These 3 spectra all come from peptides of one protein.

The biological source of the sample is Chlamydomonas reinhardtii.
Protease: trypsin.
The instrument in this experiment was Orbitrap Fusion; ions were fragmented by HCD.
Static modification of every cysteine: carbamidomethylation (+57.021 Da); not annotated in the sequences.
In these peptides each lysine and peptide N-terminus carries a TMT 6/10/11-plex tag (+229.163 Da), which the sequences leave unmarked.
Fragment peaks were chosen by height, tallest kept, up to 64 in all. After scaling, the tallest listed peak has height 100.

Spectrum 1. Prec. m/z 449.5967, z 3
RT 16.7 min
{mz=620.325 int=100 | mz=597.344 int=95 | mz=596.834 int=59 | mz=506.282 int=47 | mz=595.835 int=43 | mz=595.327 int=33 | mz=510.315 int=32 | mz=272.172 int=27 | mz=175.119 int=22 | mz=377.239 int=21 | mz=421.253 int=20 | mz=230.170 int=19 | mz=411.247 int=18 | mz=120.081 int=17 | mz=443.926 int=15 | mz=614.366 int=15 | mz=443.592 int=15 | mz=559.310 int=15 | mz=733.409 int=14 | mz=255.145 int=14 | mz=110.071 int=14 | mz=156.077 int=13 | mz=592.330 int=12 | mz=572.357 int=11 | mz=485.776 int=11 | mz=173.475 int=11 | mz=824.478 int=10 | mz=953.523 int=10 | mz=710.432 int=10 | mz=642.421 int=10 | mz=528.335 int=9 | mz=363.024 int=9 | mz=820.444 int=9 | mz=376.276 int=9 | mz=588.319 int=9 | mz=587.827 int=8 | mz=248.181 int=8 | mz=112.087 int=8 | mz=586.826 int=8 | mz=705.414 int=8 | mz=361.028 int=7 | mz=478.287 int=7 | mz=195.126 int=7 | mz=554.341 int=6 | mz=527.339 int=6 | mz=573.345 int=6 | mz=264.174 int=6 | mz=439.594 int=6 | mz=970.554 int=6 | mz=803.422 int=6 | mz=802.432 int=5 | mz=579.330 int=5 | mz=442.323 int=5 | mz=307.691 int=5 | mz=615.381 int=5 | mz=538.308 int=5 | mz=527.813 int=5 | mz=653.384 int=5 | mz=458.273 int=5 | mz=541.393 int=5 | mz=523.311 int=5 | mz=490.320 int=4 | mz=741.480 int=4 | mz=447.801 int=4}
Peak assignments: 620.325 b3, 597.344 y5-NH3, 506.282 b2, 510.315 y4-NH3, 272.172 y2, 175.119 y1, 377.239 b1, 421.253 y7++, 230.170 cleaved tag, 411.247 y3-NH3, 120.081 Imm-F, 443.926 parent-NH3+++, 443.592 parent-H2O+++, 733.409 b4, 255.145 y2-NH3, 592.330 a3, 485.776 y8++, 824.478 y7-NH3, 953.523 y8-NH3, 710.432 y6-NH3, 820.444 b5, 112.087 Imm-R-NH3, 705.414 a4, 478.287 a2, 527.339 y4, 264.174 y4++, 803.422 b5-NH3, 802.432 b5-H2O, 307.691 y5++, 538.308 b7++
Match: FENLSVRPR, 0.99

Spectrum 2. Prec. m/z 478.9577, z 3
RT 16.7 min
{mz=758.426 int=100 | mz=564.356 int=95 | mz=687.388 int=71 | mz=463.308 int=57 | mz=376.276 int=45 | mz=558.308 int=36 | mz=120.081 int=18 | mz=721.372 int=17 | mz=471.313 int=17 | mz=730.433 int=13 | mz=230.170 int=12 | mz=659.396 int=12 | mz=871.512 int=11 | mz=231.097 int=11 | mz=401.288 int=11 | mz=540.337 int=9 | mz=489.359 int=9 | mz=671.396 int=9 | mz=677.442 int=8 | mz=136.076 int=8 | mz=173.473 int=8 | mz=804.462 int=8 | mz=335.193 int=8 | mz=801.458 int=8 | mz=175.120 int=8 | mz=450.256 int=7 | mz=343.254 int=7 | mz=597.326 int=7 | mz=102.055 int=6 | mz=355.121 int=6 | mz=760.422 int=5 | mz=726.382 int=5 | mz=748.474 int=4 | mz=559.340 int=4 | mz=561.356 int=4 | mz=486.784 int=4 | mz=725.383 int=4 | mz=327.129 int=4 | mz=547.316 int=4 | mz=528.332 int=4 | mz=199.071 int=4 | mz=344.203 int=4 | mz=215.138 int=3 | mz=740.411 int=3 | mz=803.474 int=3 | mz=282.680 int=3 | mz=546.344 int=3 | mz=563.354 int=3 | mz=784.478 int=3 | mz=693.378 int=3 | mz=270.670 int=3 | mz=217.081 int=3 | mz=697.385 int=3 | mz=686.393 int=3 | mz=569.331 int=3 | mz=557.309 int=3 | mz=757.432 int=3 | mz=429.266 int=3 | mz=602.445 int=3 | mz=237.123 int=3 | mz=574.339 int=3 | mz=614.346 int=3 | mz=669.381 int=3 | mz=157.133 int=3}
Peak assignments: 758.426 b5, 564.356 y3, 687.388 b4, 463.308 y2, 376.276 y1, 471.313 b2, 730.433 a5, 230.170 cleaved tag, 659.396 a4, 871.512 b6, 540.337 b3-H2O, 677.442 y4, 343.254 b1, 102.055 Imm-E, 748.474 y5, 199.071 internal SE-H2O, 215.138 internal IT, 740.411 b5-H2O, 282.680 y3++, 546.344 y3-H2O, 217.081 internal SE, 669.381 b4-H2O
Match: LQSEAITSK, 0.99

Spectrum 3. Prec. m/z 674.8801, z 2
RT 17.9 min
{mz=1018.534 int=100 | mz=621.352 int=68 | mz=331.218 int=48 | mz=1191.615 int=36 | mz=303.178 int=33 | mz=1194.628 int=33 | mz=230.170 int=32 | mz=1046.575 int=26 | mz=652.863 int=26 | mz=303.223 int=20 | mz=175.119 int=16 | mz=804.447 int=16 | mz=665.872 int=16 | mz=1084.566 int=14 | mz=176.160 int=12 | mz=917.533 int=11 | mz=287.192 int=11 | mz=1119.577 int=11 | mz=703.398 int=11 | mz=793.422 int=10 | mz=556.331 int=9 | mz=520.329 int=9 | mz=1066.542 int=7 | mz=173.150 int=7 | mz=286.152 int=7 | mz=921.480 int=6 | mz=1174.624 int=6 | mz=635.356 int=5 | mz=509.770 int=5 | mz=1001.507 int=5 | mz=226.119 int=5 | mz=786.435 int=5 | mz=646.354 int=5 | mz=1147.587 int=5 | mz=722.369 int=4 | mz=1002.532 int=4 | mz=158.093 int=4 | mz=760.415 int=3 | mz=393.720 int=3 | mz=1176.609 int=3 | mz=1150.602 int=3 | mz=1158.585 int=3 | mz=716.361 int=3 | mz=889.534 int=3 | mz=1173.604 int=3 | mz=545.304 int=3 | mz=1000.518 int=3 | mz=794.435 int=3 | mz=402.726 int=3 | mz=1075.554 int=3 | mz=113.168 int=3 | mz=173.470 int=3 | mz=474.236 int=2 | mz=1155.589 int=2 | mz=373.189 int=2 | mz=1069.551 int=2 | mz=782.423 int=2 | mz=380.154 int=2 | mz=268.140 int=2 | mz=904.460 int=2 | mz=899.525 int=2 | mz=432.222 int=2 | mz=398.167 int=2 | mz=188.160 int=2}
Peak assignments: 1018.534 y8, 331.218 b1, 303.178 y2, 230.170 cleaved tag, 1046.575 b7, 303.223 a1, 175.119 y1, 804.447 b5, 665.872 parent-H2O++, 917.533 b6, 703.398 b4, 793.422 y6, 556.331 b3, 286.152 y2-NH3, 921.480 y7, 1174.624 b8, 509.770 y8++, 1001.507 y8-NH3, 226.119 internal PQ, 786.435 b5-H2O, 646.354 y5, 158.093 y1-NH3, 716.361 internal PQFTLE, 889.534 a6, 545.304 y4, 1000.518 y8-H2O, 474.236 internal PQFT, 373.189 internal PQF, 904.460 y7-NH3, 899.525 b6-H2O, 432.222 y3
Match: TPQFTLEQR, 0.90

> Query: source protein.
Uncharacterized protein (CHLRE_10g456600v5, A0A2K3DBL0).

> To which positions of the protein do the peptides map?
FENLSVRPR (402-410), LQSEAITSK (691-699), TPQFTLEQR (780-788).

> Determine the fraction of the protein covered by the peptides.
The peptides cover 27 of the 1380 residues, i.e. 2%.